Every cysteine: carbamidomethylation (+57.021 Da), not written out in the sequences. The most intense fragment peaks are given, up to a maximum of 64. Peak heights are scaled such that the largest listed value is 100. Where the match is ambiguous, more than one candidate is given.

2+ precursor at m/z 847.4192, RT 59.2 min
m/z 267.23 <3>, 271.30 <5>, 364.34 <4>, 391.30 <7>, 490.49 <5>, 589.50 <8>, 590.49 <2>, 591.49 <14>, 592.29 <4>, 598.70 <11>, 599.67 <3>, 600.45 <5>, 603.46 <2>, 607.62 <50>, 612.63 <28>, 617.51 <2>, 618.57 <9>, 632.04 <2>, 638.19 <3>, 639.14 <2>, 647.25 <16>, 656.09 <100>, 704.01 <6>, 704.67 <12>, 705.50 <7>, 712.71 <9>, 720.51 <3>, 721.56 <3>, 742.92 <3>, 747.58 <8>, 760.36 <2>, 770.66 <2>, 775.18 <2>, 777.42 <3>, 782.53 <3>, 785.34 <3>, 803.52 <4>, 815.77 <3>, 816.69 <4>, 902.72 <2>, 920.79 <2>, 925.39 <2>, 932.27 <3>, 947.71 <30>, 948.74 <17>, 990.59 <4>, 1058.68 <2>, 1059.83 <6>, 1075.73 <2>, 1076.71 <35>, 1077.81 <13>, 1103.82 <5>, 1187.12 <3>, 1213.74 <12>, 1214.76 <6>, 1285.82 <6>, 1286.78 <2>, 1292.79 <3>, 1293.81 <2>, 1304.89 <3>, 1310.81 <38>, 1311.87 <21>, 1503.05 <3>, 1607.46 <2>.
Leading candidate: (+27.99)-LELPHENELTVSER (strong)
Chemical formula: C72H116N20O27; Theoretical neutral mass: 1692.8319 Da; Error: -4.7 ppm; Matched intensity: 78%; From protein: Period circadian protein (per, P07663); Measured neutral mass: 1692.824 Da
Peaks accounted for:
m/z 267.23 <3> (unassigned), 271.30 <5> (b2), 364.34 <4> (unassigned), 391.30 <7> (y3), 490.49 <5> (y4), 589.50 <8> (unassigned), 590.49 <2> (unassigned), 591.49 <14> (y5), 592.29 <4> (unassigned), 598.70 <11> (y10-H2O^2), 599.67 <3> (unassigned), 600.45 <5> (b5-H2O), 603.46 <2> (unassigned), 607.62 <50> (y10^2), 612.63 <28> (unassigned), 617.51 <2> (unassigned), 618.57 <9> (b5), 632.04 <2> (unassigned), 638.19 <3> (unassigned), 639.14 <2> (unassigned), 647.25 <16> (y11-H2O^2), 656.09 <100> (y11^2), 704.01 <6> (unassigned), 704.67 <12> (y6), 705.50 <7> (y6 iso1), 712.71 <9> (y12^2), 720.51 <3> (unassigned), 721.56 <3> (unassigned), 742.92 <3> (unassigned), 747.58 <8> (b6), 760.36 <2> (unassigned), 770.66 <2> (unassigned), 775.18 <2> (unassigned), 777.42 <3> (unassigned), 782.53 <3> (unassigned), 785.34 <3> (unassigned), 803.52 <4> (unassigned), 815.77 <3> (unassigned), 816.69 <4> (y7-NH3), 902.72 <2> (unassigned), 920.79 <2> (unassigned), 925.39 <2> (unassigned), 932.27 <3> (unassigned), 947.71 <30> (y8), 948.74 <17> (y8 iso1), 990.59 <4> (b8), 1058.68 <2> (y9-H2O), 1059.83 <6> (unassigned), 1075.73 <2> (a9), 1076.71 <35> (y9), 1077.81 <13> (y9 iso1), 1103.82 <5> (b9), 1187.12 <3> (unassigned), 1213.74 <12> (y10), 1214.76 <6> (y10 iso1), 1285.82 <6> (b11-H2O), 1286.78 <2> (unassigned), 1292.79 <3> (y11-H2O), 1293.81 <2> (unassigned), 1304.89 <3> (unassigned), 1310.81 <38> (y11), 1311.87 <21> (y11 iso1), 1503.05 <3> (unassigned), 1607.46 <2> (unassigned).

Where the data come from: The sample under study is from Drosophila melanogaster. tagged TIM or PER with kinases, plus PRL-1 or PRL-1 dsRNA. Digested with trypsin. Mass spectrometer LTQ Orbitrap Elite, fragmentation CID. MS2 resolution: low (0.5 m/z tolerance).